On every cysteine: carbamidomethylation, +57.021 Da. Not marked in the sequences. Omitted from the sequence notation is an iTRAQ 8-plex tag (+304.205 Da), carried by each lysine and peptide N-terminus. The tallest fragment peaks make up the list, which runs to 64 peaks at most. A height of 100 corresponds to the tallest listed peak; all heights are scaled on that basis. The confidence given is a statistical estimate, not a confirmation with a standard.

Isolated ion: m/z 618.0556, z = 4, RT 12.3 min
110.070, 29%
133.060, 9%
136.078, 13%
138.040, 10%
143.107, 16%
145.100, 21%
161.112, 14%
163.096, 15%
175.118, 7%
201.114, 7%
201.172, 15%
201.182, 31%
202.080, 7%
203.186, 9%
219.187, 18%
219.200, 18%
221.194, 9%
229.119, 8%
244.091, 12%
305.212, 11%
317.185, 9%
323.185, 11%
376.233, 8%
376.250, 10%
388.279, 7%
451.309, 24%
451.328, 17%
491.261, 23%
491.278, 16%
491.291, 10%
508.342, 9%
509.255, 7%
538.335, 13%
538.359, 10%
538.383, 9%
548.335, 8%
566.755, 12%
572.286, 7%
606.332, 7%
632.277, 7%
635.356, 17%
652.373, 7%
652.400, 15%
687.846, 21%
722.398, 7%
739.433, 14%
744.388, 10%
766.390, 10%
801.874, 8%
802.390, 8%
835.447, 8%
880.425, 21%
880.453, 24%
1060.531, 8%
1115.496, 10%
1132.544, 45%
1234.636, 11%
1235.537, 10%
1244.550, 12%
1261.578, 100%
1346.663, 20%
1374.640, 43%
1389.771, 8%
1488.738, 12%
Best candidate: ADQFNHDEIIDQSNSK
Estimated confidence: high, 99%
Also possible: none
Modifications: only the fixed ones
Chemical formula: C91[13C]14H165N29[15N]2O37
Calculated monoisotopic mass: 2468.2393 Da
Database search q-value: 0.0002
Protein: Protein CROWDED NUCLEI (Ahy_B01g053193, A0A445ARD3)
Position in protein: 1004-1019
Taxon: Arachis hypogaea
Precursor neutral mass: 2468.193 Da
Explained peaks: 110.070: imm. H, 229.119: int(ID), 305.212: intact tag, 376.250: b1, 451.328: y1, 491.278: b2, 509.255: b6++, 538.359: y2, 635.356: y3-NH3, 652.400: y3, 687.846: b9++, 722.398: y4-NH3, 739.433: y4, 744.388: b10++, 766.390: b4, 801.874: b11++, 880.453: b5, 1115.496: b7-NH3, 1132.544: b7, 1244.550: b8-NH3, 1261.578: b8, 1346.663: a9, 1374.640: b9

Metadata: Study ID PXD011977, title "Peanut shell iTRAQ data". Species: Arachis hypogaea. Experimental condition: run type: fraction series; material: shell; extract: high-pH reversed-phase peptide fraction; itraq channels: mixed treatment conditions. The digest was prepared with trypsin. These spectra were measured on TripleTOF 5600.